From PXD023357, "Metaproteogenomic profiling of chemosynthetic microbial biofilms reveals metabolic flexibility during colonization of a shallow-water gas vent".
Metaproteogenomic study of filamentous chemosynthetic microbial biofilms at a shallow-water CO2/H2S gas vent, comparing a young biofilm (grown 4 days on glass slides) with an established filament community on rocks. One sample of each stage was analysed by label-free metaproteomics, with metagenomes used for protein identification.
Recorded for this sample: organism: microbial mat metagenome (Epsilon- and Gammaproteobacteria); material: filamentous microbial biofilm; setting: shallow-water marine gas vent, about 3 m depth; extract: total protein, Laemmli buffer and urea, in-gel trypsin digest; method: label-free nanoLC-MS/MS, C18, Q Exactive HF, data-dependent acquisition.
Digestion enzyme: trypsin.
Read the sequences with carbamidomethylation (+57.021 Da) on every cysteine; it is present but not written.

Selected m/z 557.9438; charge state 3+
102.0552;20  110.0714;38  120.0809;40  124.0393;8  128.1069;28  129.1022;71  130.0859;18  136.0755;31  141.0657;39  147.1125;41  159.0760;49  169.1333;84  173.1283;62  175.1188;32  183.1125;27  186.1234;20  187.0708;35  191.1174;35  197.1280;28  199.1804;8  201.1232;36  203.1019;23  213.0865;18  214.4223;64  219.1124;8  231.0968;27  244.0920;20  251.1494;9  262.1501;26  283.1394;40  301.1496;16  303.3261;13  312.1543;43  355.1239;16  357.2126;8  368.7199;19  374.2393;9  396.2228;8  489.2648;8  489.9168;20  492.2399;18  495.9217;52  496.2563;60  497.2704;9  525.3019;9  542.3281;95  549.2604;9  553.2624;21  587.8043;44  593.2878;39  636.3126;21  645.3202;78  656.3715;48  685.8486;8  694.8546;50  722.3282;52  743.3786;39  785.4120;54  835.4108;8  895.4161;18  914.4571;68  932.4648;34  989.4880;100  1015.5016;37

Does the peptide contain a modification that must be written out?
None to report.

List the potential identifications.
GEPVDGKGPIETTESR (prob. 99%)

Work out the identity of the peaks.
989.4880 -> y9 | 645.3202 -> y12^2+ | 914.4571 -> y8-H2O | 496.2563 -> y14^3+ 13C | 495.9217 -> y14^3+ | 722.3282 -> y6 | 694.8546 -> y13^2+ | 159.0760 -> a2 | 587.8043 -> y11^2+ | 312.1543 -> internal PVD | 743.3786 -> y14^2+ | 593.2878 -> y5 | 187.0708 -> b2 | 932.4648 -> y8 | 175.1188 -> y1 | 262.1501 -> y2 | 636.3126 -> y12-H2O^2+ | 102.0552 -> imm. E | 492.2399 -> y4 | 301.1496 -> internal DGK | 497.2704 -> internal PVDGK | 685.8486 -> y13-H2O^2+ | 835.4108 -> y7